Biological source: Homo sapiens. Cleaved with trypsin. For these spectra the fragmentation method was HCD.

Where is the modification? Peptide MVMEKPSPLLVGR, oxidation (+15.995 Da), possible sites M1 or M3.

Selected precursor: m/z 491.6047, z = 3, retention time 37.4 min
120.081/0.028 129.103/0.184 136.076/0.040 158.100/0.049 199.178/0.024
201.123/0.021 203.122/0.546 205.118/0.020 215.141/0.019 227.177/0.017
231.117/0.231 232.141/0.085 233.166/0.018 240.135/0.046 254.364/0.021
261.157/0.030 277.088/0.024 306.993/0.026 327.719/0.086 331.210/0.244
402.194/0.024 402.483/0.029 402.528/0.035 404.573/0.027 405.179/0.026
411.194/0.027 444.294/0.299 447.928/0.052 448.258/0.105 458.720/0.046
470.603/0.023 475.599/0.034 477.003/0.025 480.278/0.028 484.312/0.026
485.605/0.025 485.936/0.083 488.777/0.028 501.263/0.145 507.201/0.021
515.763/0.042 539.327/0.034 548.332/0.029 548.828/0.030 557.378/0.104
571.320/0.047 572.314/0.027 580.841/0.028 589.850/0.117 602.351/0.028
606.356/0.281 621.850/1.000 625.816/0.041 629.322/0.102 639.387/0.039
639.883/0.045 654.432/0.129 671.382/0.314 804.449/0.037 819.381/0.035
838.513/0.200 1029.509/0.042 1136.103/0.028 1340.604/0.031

What is seen for b2 at 231.117, y11++ at 621.850 and y12++ at 671.382 fits M3 and does not fit M1. It sits on M3: MVM(+15.99)EKPSPLLVGR.

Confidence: 0.99
Ion assignments: 203.12 = a2, 227.18 = internal LL, 231.12 = b2, 232.14 = y2, 277.09 = internal M(+15.99)E, 327.72 = y6++, 331.21 = y3, 405.18 = internal M(+15.99)EK, 444.29 = y4, 447.93 = y12+++, 458.72 = b8++, 485.61 = precursor-H2O+++, 539.33 = y10-H2O++, 548.33 = y10++, 548.83 = y10++ M+1, 557.38 = y5, 589.85 = y11-CH4SO++, 621.85 = y11++, 639.39 = y12-CH4SO++, 639.88 = y12-CH4SO++ M+1, 654.43 = y6, 671.38 = y12++, 819.38 = b7, 838.51 = y8, 1029.51 = b9